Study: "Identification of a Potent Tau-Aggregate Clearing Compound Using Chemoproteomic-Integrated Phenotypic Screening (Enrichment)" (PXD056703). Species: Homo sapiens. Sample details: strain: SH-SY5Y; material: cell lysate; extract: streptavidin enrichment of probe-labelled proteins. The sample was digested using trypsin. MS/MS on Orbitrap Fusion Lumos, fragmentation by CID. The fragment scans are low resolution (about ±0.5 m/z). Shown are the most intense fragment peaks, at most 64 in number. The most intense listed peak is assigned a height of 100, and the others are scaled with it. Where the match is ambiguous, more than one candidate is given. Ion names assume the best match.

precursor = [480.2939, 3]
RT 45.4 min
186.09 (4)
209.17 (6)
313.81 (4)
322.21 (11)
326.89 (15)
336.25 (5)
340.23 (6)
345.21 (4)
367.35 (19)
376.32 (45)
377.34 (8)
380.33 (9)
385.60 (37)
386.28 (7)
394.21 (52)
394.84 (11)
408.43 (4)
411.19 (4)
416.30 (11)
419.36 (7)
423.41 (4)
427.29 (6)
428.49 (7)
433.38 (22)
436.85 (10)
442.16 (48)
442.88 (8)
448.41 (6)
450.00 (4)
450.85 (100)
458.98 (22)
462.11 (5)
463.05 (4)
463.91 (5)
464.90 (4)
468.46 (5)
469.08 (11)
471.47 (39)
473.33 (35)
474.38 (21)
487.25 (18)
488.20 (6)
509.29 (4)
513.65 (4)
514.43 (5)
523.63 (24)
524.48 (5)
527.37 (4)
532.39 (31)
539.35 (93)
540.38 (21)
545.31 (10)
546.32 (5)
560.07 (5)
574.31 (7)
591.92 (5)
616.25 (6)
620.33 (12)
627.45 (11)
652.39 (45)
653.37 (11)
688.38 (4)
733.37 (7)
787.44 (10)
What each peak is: 376.32 y1, 539.35 y2, 652.39 y3, 326.89 y3++, 433.38 y5++, 574.31 b3, 688.38 b4, 787.44 b5, 394.21 b5++, 450.85 b6++, 532.39 b7++, 427.29 b2-H2O, 377.34 y1 iso1, 540.38 y2 iso1, 653.37 y3 iso1
Possible identities:
#1 SK(+229.16)ENVLYK(+229.16) [fairly high]
Modified residues: a TMT 6/10/11-plex tag on K2 and a TMT 6/10/11-plex tag on K8
Molecular formula: C60[13C]8H113N13[15N]2O18
Calculated monoisotopic mass: 1437.8597 Da
Matched intensity: 48%
Source protein: 26S proteasome regulatory subunit 4 (PSMC1, P62191)
Neutral mass: 1437.860 Da
Order not shown by the fragments: S1-E3